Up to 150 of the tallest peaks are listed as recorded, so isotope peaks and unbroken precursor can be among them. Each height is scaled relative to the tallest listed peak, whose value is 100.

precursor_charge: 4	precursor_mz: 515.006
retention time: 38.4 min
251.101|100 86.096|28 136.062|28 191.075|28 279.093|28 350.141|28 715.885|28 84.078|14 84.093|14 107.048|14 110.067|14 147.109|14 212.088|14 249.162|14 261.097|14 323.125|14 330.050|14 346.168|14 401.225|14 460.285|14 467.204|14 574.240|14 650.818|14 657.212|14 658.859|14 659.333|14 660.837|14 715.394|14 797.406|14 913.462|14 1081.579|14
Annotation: 460.285 y4; 715.394 y12^2+; 279.093 b2 +DY; 350.141 b3 +A; 251.101 a2; 86.096 L/I immonium
Interpretation: DYADYLEQNNKKDELAK
Match confidence: 90%
Other candidates: -
Chemical formula: C89H137N23O33
Calculated mass: 2055.9749 Da
Explained intensity: 35%
Bond coverage: 4 of 16
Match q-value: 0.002

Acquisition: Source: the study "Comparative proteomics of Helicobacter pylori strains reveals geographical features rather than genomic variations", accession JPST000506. Conditions of this sample: organism: Helicobacter pylori. The sample was digested using trypsin.